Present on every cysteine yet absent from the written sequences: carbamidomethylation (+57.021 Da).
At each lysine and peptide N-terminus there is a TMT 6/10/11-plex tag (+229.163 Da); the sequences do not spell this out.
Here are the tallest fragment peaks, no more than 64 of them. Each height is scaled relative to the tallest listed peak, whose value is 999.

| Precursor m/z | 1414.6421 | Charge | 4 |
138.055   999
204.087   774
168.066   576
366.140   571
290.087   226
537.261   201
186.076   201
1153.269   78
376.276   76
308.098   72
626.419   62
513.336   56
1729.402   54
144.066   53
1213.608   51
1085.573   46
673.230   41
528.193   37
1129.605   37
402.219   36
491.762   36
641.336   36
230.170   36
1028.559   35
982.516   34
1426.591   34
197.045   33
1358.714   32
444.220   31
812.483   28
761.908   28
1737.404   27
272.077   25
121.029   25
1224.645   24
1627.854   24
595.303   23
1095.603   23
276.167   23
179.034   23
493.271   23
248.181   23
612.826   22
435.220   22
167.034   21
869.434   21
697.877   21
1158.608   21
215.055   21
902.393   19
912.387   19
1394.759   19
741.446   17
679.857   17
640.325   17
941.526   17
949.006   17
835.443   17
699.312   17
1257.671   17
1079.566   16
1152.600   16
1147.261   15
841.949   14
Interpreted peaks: [(376.276, "y1"), (513.336, "y2"), (626.419, "y3"), (741.446, "y4"), (812.483, "y5"), (941.526, "y6"), (1028.559, "y7"), (1129.605, "y8"), (1257.671, "y9"), (1358.714, "y10"), (679.857, "y10++"), (402.219, "b2"), (640.325, "b4"), (869.434, "b6"), (435.220, "b6++"), (982.516, "b7"), (491.762, "b7++"), (1095.603, "b8"), (1224.645, "b9"), (612.826, "b9++"), (641.336, "b10++"), (1394.759, "b11"), (697.877, "b11++"), (761.908, "b12++"), (835.443, "b13++"), (949.006, "b15++"), (1213.608, "b20-NH3++"), (138.055, "HexNAc fragment oxonium"), (144.066, "HexNAc fragment oxonium"), (168.066, "HexNAc-2H2O oxonium"), (186.076, "HexNAc-H2O oxonium"), (204.087, "HexNAc oxonium"), (290.087, "NeuGc-H2O oxonium"), (308.098, "NeuGc oxonium"), (366.140, "HexHexNAc oxonium"), (528.193, "Hex2HexNAc oxonium"), (1085.573, "Y0+++"), (1153.269, "Y1+++"), (1627.854, "Y0++"), (1729.402, "Y1++"), (230.170, "cleaved tag")]
Proposed peptide: GDTHTQILEGLQFN[+2398.8151]LTQTSEADIHK isolated at M+2
How sure: high
Modified residues: an N-glycan of composition HexNAc4Hex6NeuGc2 on N14; Formula: C226[13C]8H376N42[15N]2O115; Theoretical neutral mass: 5652.5136 Da; Cleavages seen: 20 of 24; Neutral mass: 5654.539 Da (M+2 peak); Order taken from the database: G1-D2, T3-H4, T5-Q6, N14-L15

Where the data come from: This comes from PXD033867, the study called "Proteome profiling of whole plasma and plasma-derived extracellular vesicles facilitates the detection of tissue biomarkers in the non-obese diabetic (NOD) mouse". Species of origin: Mus musculus. Experimental condition: strain: NOD; fraction: HiRIEF fraction 02. Digestion enzyme: trypsin. Peptides were fragmented with HCD and the spectra were recorded on Q Exactive HF.